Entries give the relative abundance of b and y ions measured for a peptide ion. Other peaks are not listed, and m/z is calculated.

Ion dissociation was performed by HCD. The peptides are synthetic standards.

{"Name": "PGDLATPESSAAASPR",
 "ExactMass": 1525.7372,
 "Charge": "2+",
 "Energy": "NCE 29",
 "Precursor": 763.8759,
 "ions": {"1429.69": [2, "y15"], "1372.67": [1, "y14"], "1257.64": [3, "y13"], "1144.56": [18, "y12"], "1073.52": [31, "y11"], "972.47": [100, "y10"], "955.44": [1, "b10"], "875.42": [3, "y9"], "746.38": [7, "y8"], "659.35": [3, "y7"], "572.32": [2, "y6"], "555.28": [14, "b6"], "537.26": [20, "y11^2"], "501.28": [2, "y5"], "486.74": [2, "y10^2"], "454.23": [17, "b5"], "430.24": [2, "y4"], "383.19": [15, "b4"], "359.20": [3, "y3"], "272.17": [2, "y2"], "270.11": [32, "b3"], "155.08": [2, "b2"]}}

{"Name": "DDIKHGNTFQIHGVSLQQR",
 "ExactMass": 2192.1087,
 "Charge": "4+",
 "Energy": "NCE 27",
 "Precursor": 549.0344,
 "ions": {"861.45": [20, "y15^2"], "792.92": [40, "y14^2"], "787.44": [100, "y7"], "764.40": [20, "y13^2"], "730.42": [40, "y6"], "707.38": [40, "y12^2"], "693.37": [100, "y18^3"], "656.86": [60, "y11^2"], "655.03": [100, "y17^3"], "635.31": [40, "b11^2"], "631.35": [100, "y5"], "617.33": [80, "y16^3"], "583.33": [40, "y10^2"], "574.63": [60, "y15^3"], "488.57": [60, "b13^3"], "469.57": [40, "b12^3"], "462.75": [40, "y8^2"], "431.24": [40, "y3"], "390.69": [40, "b7^2"], "231.06": [40, "b2"]}}

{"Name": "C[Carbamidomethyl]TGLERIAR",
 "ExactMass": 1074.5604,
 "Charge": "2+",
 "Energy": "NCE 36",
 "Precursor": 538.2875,
 "ions": {"915.54": [4, "y8"], "901.46": [27, "b8"], "830.42": [5, "b7"], "814.49": [6, "y7"], "717.33": [26, "b6"], "515.34": [4, "y4"], "458.27": [14, "y8^2"], "407.75": [14, "y7^2"], "359.24": [18, "y3"], "319.11": [31, "b3"], "262.09": [34, "b2"], "258.17": [26, "y4^2"], "246.16": [13, "y2"], "175.12": [100, "y1"]}}

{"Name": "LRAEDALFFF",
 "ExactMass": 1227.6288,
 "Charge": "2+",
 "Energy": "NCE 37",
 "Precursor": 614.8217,
 "ions": {"1063.56": [6, "b9"], "916.49": [83, "b8"], "769.42": [100, "b7"], "656.34": [45, "b6"], "585.30": [43, "b5"], "470.27": [5, "b4"], "328.67": [1, "b6^2"], "313.15": [37, "y2"], "270.19": [3, "b2"], "166.09": [32, "y1"]}}

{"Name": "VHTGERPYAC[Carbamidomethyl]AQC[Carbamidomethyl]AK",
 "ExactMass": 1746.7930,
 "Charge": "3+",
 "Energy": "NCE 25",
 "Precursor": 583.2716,
 "ions": {"756.34": [78, "y13^2"], "705.82": [12, "y12^2"], "577.28": [100, "y5"], "338.18": [3, "b3"], "237.13": [20, "b2"]}}

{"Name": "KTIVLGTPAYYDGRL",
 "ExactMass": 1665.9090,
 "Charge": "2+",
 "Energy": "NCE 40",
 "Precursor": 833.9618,
 "ions": {"1538.82": [2, "y14"], "1437.77": [3, "y13"], "1324.69": [13, "y12"], "1225.62": [26, "y11"], "1112.54": [49, "y10"], "1055.52": [6, "y9"], "954.47": [39, "y8"], "857.42": [3, "y7"], "786.38": [5, "y6"], "623.31": [5, "y5"], "555.39": [3, "b5"], "477.74": [2, "y8^2"], "460.25": [7, "y4"], "442.30": [7, "b4"], "345.22": [100, "y3"], "343.23": [12, "b3"], "288.20": [3, "y2"], "230.15": [17, "b2"], "132.10": [1, "y1"]}}

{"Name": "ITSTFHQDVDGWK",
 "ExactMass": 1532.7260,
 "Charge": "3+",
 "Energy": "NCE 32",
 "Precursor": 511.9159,
 "ions": {"1232.57": [3, "y10"], "1131.52": [10, "y9"], "984.45": [32, "y8"], "847.39": [32, "y7"], "719.34": [23, "y6"], "710.83": [100, "y12^2"], "660.30": [81, "y11^2"], "616.79": [18, "y10^2"], "604.31": [14, "y5"], "601.28": [6, "b11^2"], "566.26": [30, "y9^2"], "505.24": [10, "y4"], "492.73": [52, "y8^2"], "390.21": [49, "y3"], "333.19": [9, "y2"], "215.14": [30, "b2"], "147.11": [41, "y1"]}}

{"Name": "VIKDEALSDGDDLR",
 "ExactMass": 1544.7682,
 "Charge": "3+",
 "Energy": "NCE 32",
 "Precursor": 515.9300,
 "ions": {"1205.53": [3, "y11"], "1090.50": [2, "y10"], "961.46": [2, "y9"], "890.42": [7, "y8"], "856.48": [1, "b8"], "777.34": [100, "y7"], "769.45": [11, "b7"], "723.86": [4, "y13^2"], "690.31": [62, "y6"], "667.32": [16, "y12^2"], "656.36": [60, "b6"], "575.28": [84, "y5"], "518.26": [12, "y4"], "486.26": [2, "b9^2"], "456.28": [5, "b4"], "428.74": [1, "b8^2"], "403.23": [23, "y3"], "389.17": [3, "y7^2"], "345.66": [2, "y6^2"], "341.25": [1, "b3"], "328.68": [5, "b6^2"], "288.20": [81, "y2"], "213.16": [12, "b2"], "175.12": [12, "y1"]}}

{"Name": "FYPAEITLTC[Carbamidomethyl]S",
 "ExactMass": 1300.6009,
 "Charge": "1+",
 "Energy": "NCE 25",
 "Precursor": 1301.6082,
 "ions": {"1196.57": [14, "b10"], "1154.54": [3, "y10"], "1036.54": [40, "b9"], "991.48": [100, "y9"], "935.49": [59, "b8"], "823.39": [6, "y7"], "822.40": [54, "b7"], "721.36": [71, "b6"], "694.34": [16, "y6"], "608.27": [31, "b5"], "581.26": [17, "y5"], "480.21": [3, "y4"], "479.23": [3, "b4"], "408.19": [2, "b3"], "367.13": [11, "y3"], "311.14": [3, "b2"], "266.08": [5, "y2"]}}

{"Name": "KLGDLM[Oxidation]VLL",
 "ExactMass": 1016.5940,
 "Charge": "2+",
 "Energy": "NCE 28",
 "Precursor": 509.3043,
 "ions": {"886.51": [22, "b8"], "773.42": [100, "b7"], "674.35": [47, "b6"], "527.32": [8, "b5"], "443.76": [2, "b8^2"], "414.23": [2, "b4"], "387.21": [10, "b7^2"], "337.68": [41, "b6^2"], "245.19": [19, "y2"], "132.10": [19, "y1"]}}

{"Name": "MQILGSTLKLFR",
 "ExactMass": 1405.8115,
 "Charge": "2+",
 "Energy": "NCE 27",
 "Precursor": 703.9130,
 "ions": {"1147.72": [46, "y10"], "1034.64": [62, "y9"], "921.55": [81, "y8"], "864.53": [15, "y7"], "777.50": [8, "y6"], "676.45": [4, "y5"], "638.39": [12, "y11^2"], "574.36": [35, "y10^2"], "563.37": [8, "y4"], "517.82": [12, "y9^2"], "486.27": [8, "b4"], "435.27": [8, "y3"], "373.19": [62, "b3"], "322.19": [8, "y2"], "260.11": [100, "b2"], "175.12": [4, "y1"]}}

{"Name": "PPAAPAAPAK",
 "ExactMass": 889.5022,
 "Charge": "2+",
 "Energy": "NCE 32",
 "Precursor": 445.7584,
 "ions": {"793.46": [63, "y9"], "744.40": [14, "b9"], "696.40": [38, "y8"], "673.37": [3, "b8"], "625.37": [42, "y7"], "576.31": [75, "b7"], "554.33": [72, "y6"], "505.28": [22, "b6"], "457.28": [3, "y5"], "434.24": [38, "b5"], "397.23": [100, "y9^2"], "386.24": [13, "y4"], "337.19": [38, "b4"], "315.20": [70, "y3"], "313.19": [4, "y7^2"], "277.67": [6, "y6^2"], "266.15": [13, "b3"], "218.15": [11, "y2"], "195.11": [8, "b2"], "147.11": [36, "y1"]}}

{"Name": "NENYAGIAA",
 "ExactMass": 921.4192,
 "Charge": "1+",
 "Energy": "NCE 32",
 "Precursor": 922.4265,
 "ions": {"833.38": [2, "b8"], "762.34": [9, "b7"], "649.26": [22, "b6"], "592.24": [12, "b5"], "521.20": [47, "b4"], "402.23": [2, "y5"], "358.14": [83, "b3"], "274.18": [1, "y3"], "244.09": [100, "b2"], "161.09": [5, "y2"]}}

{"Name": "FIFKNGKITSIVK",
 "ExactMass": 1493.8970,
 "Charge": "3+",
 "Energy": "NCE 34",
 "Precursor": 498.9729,
 "ions": {"1087.68": [2, "y10"], "959.59": [24, "y9"], "845.55": [8, "y8"], "835.48": [3, "b7"], "788.52": [3, "y7"], "674.42": [21, "y12^2"], "660.43": [20, "y6"], "650.37": [3, "b5"], "625.37": [2, "b11^2"], "617.88": [100, "y11^2"], "568.83": [2, "b10^2"], "547.34": [28, "y5"], "544.35": [28, "y10^2"], "525.31": [1, "b9^2"], "480.30": [11, "y9^2"], "474.79": [2, "b8^2"], "446.30": [7, "y4"], "423.28": [2, "y8^2"], "418.24": [1, "b7^2"], "394.77": [2, "y7^2"], "359.27": [3, "y3"], "330.72": [2, "y6^2"], "261.16": [26, "b2"], "246.18": [25, "y2"], "147.11": [52, "y1"]}}